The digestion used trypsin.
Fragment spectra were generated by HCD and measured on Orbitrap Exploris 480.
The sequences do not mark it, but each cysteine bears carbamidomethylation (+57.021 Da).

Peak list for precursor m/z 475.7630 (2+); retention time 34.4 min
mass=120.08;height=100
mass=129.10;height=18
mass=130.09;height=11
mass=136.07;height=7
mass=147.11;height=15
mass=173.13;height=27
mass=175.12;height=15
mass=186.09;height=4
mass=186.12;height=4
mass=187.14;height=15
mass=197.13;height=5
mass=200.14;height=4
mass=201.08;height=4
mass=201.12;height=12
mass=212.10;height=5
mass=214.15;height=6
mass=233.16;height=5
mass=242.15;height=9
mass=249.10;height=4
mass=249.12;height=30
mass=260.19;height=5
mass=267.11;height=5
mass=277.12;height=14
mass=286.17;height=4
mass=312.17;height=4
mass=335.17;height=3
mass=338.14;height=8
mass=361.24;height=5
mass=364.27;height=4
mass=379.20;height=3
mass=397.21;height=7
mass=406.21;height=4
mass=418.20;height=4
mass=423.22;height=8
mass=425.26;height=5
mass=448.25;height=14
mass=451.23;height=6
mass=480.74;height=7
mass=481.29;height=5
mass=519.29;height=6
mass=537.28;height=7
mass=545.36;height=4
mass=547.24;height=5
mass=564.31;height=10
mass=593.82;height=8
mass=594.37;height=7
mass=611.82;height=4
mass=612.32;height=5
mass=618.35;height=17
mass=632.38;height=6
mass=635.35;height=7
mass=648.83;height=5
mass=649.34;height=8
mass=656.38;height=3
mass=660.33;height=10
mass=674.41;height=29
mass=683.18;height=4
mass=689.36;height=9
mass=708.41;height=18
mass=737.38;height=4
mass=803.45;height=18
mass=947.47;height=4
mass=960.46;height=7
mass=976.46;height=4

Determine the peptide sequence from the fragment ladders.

A neutral mass of 949.511 Da follows from the precursor at m/z 475.7630 with charge 2+.

The y series is read from the C-terminus and starts from water plus a proton (19.018):
y1 147.11: +128.09 = K
y2 260.19: +113.08 = L/I
y3 361.24: +101.05 = T
y5 545.36: +184.12 = possibly A + L/I
y6 674.41: +129.05 = E
y7 803.45: +129.04 = E
Last y ion to whole peptide (MH+): 147.07 = F

Partial sequence: FEE{184.12}TLK. Each L may be isoleucine.

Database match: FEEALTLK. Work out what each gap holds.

184.12 Da is AL, whose residues add up to 184.121.
Peptide mass: 949.512 Da (calculated).

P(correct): 0.99
Ion assignments:
ion	m/z
y1 +K	147.11
y2 +L	260.19
y3 +T	361.24
y5 +AL	545.36
y6 +E	674.41
y7 +E	803.45
b2 +FE	277.12
y1-H2O	129.10
y1-NH3	130.09
a2	249.12
int ALT	286.17
imm. F	120.08